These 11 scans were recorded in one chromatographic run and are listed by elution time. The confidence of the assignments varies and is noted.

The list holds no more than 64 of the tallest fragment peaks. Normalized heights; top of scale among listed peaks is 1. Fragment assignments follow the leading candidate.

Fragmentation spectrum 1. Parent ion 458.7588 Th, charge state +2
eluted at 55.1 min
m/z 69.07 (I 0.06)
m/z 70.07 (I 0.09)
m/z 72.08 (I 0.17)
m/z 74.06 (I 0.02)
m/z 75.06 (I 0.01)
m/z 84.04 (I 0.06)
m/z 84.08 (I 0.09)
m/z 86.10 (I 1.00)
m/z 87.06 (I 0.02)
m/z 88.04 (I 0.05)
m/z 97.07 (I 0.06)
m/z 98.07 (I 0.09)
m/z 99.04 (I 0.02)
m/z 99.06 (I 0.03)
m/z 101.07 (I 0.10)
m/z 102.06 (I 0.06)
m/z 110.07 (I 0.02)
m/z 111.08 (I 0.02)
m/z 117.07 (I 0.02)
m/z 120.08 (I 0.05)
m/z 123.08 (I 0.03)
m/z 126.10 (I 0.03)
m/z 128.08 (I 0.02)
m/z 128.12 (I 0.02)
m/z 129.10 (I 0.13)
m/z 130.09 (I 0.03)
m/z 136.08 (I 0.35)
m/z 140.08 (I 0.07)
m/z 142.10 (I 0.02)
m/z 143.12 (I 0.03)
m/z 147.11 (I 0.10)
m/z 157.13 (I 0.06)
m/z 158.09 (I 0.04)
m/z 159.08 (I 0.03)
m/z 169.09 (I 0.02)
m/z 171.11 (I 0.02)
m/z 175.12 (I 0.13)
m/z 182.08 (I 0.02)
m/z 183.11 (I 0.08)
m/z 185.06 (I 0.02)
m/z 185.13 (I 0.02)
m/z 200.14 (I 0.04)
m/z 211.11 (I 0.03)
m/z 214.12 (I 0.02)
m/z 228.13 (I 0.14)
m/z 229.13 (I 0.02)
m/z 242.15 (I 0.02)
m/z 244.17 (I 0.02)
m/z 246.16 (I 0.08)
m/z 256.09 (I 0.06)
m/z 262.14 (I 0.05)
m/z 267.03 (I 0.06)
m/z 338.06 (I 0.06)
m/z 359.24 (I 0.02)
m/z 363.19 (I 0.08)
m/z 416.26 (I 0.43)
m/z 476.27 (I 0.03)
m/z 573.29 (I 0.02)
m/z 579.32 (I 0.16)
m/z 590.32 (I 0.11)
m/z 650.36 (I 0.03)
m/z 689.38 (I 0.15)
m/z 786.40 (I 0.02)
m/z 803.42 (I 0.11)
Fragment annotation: 86.10: L/I immonium, 72.08: V immonium, 689.38: y6, 228.13: b2, 129.10: y1-18, 590.32: y5, 803.42: y7, 147.11: y1, 84.08: K-17 immonium, 363.19: y3, 88.04: D immonium, 262.14: y2, 200.14: a2, 130.09: y1-17, 476.27: y4, 211.11: b2-17, 87.06: N immonium, 786.40: y7-17, 214.12: internal-NV, 74.06: T immonium, 573.29: y5-17
Sequence: INVNLTDK
Est. probability: 0.99
Theoretical neutral mass: 915.5025 Da; Explained intensity: 48%; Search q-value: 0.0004; Species: Chlamydomonas reinhardtii; Residues the ladder does not order: none

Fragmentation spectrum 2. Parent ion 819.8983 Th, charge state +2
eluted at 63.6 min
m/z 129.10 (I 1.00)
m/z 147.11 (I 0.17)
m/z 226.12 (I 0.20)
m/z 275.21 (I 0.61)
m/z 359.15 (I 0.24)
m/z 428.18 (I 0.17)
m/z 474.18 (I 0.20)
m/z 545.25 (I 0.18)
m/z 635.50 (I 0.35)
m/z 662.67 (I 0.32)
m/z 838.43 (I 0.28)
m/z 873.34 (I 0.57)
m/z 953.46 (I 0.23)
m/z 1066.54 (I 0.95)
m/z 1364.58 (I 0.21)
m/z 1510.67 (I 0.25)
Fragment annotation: 129.10: y1-18, 1066.54: y9, 275.21: y2, 838.43: y7, 1510.67: y13, 359.15: b3, 953.46: y8, 1364.58: b12, 226.12: b2-18, 474.18: b4, 147.11: y1
Sequence: KDDDVIDAEFTDKK
Est. probability: 0.99
Theoretical neutral mass: 1637.7784 Da; Explained intensity: 73%; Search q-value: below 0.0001; Residues the ladder does not order: A8-D12

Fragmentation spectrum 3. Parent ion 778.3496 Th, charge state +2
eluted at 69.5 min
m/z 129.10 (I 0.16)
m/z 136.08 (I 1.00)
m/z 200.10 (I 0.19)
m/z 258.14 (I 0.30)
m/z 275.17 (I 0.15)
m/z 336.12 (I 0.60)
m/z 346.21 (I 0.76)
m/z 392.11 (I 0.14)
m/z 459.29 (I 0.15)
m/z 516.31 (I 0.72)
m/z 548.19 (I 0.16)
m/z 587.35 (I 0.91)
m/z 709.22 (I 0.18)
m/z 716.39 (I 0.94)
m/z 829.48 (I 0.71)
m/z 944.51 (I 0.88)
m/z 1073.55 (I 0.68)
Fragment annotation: 136.08: Y immonium, 716.39: y7, 587.35: y6, 346.21: y3, 516.31: y5, 829.48: y8, 1073.55: y10, 336.12: b3, 258.14: y2-17, 200.10: internal-AQ, 709.22: b6-18, 129.10: y1-18, 275.17: y2, 392.11: internal-DM[+15.9949]E
Sequence: YGDM[+15.9949]EDIEAGLAQK
Est. probability: 0.99
Theoretical neutral mass: 1554.6872 Da; Explained intensity: 86%; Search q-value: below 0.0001; Species: Chlamydomonas reinhardtii; Residues the ladder does not order: Y1-D3, E5-D6, G10-L11, Q13-K14

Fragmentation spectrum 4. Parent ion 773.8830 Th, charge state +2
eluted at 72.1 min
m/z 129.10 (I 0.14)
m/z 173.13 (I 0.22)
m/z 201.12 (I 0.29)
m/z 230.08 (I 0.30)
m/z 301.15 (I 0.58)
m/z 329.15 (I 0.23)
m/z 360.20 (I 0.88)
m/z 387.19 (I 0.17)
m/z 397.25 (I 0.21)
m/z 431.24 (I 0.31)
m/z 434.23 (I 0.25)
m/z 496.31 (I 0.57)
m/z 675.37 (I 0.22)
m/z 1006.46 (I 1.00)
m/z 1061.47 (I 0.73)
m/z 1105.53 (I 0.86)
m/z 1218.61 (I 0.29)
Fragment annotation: 1006.46: y10, 1105.53: y11, 301.15: a4, 230.08: b3, 1218.61: y12, 434.23: y4, 329.15: b4, 675.37: y7, 387.19: y8-17^2, 129.10: y1-18
Sequence: GGDVLVSEDAGLASEK
Est. probability: 0.90
Theoretical neutral mass: 1545.7522 Da; Explained intensity: 56%; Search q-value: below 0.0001; Species: Chlamydomonas reinhardtii; Residues the ladder does not order: G1-D3, S7-D9, A10-L12, A13-K16

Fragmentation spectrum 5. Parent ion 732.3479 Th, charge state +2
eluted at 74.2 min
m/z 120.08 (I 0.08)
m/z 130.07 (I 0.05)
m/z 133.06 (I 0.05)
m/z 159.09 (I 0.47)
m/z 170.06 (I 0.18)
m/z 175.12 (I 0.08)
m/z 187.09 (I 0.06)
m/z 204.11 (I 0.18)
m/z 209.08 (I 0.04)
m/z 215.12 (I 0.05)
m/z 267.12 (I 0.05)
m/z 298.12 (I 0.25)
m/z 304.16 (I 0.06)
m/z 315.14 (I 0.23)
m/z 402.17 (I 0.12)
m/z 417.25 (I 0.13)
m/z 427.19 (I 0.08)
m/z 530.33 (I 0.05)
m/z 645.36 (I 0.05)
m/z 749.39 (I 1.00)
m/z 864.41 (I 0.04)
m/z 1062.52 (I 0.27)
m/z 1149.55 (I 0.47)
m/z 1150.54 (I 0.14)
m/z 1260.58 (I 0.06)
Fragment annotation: 749.39: y6, 1149.55: y10, 159.09: W immonium, 1062.52: y9, 298.12: b2-17, 315.14: b2, 402.17: b3, 175.12: y1, 1260.58: y11-17, 864.41: y7
Sequence: WQSPTDPSYLNR
Est. probability: 0.90
Theoretical neutral mass: 1462.6841 Da; Explained intensity: 71%; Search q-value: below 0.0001; Species: Chlamydomonas reinhardtii; Residues the ladder does not order: W1-Q2, P4-T5, P7-N11

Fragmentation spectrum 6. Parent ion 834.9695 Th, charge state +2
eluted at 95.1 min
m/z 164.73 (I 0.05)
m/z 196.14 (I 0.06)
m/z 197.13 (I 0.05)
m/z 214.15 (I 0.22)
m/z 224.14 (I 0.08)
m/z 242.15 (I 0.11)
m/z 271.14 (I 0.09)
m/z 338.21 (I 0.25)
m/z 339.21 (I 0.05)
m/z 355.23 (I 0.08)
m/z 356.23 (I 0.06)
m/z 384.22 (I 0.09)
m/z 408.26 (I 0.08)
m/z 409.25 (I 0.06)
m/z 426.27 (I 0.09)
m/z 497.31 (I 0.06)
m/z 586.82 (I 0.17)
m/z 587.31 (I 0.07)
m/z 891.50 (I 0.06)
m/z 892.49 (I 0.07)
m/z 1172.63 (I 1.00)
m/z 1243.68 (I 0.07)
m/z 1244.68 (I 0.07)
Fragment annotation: 1172.63: y11, 338.21: b3-17, 214.15: a2, 586.82: y11^2, 242.15: b2, 426.27: b4, 408.26: b4-18, 355.23: b3, 224.14: b2-18, 1244.68: y12 13C, 1243.68: y12, 497.31: b5, 409.25: b4-17, 891.50: y8
Sequence: QLLAAPPSPQVSGYIK
Est. probability: 0.90
Theoretical neutral mass: 1667.9247 Da; Explained intensity: 80%; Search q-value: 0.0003; Species: Chlamydomonas reinhardtii; Residues the ladder does not order: Q1-L2, P6-S8, P9-K16

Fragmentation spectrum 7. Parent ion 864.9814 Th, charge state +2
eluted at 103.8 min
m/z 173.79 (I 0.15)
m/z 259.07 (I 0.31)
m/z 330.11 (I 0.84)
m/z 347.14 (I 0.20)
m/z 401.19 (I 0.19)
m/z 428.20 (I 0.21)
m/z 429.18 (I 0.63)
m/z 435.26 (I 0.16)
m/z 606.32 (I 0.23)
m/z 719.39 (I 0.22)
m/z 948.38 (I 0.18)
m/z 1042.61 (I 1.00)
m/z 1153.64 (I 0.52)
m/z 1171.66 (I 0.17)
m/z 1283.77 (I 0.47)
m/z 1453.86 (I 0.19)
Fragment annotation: 1042.61: y9, 330.11: b3-17, 429.18: b4-17, 1153.64: y10-17, 1283.77: y11, 259.07: b2-17, 606.32: y5, 719.39: y6, 428.20: b4-18, 347.14: b3, 1453.86: y13
Sequence: QM[+15.9949]AVIQPLLLTETQK
Est. probability: 0.90
Theoretical neutral mass: 1727.9492 Da; Explained intensity: 85%; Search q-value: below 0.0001; Species: Chlamydomonas reinhardtii; Residues the ladder does not order: Q1-M2, I5-Q6, P7-L9, T11-K15

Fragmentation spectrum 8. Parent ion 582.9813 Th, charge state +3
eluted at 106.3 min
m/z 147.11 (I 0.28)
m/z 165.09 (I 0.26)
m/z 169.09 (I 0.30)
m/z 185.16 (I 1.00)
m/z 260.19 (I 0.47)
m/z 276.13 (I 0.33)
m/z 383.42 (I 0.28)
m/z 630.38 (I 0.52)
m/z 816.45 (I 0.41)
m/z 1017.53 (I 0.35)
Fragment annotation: 185.16: a2, 630.38: y6, 260.19: y2, 816.45: y8, 1017.53: y11, 276.13: internal-GAF, 147.11: y1
Sequence: LVGAFLEGGSGEEAAVLK
Est. probability: 0.90
Theoretical neutral mass: 1745.9200 Da; Explained intensity: 80%; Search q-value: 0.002; Species: Chlamydomonas reinhardtii; Residues the ladder does not order: L1-E7, G8-S10, G11-E12, E13-V16

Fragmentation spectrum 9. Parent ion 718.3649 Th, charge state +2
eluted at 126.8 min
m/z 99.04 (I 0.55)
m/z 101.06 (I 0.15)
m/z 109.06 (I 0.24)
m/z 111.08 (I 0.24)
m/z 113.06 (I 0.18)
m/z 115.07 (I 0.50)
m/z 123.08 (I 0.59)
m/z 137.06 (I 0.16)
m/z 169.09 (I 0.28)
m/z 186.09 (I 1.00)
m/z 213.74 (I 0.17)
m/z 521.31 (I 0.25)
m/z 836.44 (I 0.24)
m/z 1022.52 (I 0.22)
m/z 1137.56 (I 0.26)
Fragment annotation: 186.09: b2, 1137.56: y10, 521.31: y5, 836.44: y8, 1022.52: y9
Sequence: ANIDWDSLGFGLK
Est. probability: 0.90
Theoretical neutral mass: 1434.7143 Da; Explained intensity: 39%; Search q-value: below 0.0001; Species: Chlamydomonas reinhardtii; Residues the ladder does not order: A1-N2, D6-L8, G9-K13

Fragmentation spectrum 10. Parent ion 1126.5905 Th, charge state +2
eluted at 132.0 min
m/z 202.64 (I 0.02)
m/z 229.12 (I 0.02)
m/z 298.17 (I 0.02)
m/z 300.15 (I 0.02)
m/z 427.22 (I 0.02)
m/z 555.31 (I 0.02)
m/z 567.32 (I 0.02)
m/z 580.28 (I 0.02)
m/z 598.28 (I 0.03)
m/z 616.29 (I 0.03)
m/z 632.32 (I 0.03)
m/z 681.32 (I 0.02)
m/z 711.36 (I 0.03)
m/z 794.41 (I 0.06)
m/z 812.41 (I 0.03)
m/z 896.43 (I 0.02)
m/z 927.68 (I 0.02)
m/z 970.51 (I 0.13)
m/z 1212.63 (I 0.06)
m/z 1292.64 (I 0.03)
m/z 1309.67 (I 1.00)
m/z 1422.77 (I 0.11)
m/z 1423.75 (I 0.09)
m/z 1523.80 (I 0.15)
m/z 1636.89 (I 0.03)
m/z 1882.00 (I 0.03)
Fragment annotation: 1309.67: y12, 1523.80: y14, 970.51: y8, 1422.77: y13, 1212.63: y11, 598.28: b7-18, 1636.89: y15, 812.41: b9-18, 1292.64: y12-17, 711.36: b8-18, 616.29: b7, 1882.00: y18, 632.32: y4, 300.15: b3, 229.12: b2
Sequence: LDAASGTLTLPGGQPAAVFYFR
Est. probability: 0.90
Theoretical neutral mass: 2251.1637 Da; Explained intensity: 83%; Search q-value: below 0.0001; Species: Chlamydomonas reinhardtii; Residues the ladder does not order: L1-D2, S5-T7, G12-Q14, P15-V18, F19-R22

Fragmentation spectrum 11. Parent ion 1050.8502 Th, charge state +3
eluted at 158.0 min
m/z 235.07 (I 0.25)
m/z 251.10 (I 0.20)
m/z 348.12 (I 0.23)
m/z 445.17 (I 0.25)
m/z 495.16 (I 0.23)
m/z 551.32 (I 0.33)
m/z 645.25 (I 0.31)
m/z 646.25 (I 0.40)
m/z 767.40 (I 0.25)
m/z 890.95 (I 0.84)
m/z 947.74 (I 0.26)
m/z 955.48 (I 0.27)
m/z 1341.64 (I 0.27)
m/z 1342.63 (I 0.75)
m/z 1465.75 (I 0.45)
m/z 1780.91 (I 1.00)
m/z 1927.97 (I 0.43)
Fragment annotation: 1780.91: y16, 890.95: y16^2, 1465.75: y13, 1927.97: y17, 551.32: y4, 955.48: y17-18^2, 767.40: y6, 235.07: internal-SM[+15.9949], 348.12: b3-18, 495.16: b4-18, 251.10: a2
Sequence: DYSM[+15.9949]IGGGDVVIFPAFGATVQELTDFKEK
Est. probability: 0.60
Alternative assignments: anything else (0.40)

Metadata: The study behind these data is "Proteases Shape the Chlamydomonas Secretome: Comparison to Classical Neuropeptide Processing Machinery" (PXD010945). The origin of the sample is Chlamydomonas reinhardtii. Experimental condition: material: soluble secretome of mating gametes; extract: SDS-PAGE gel slice, tryptic digest. Digestion of the proteins employed trypsin. Instrument for these spectra: Orbitrap Fusion.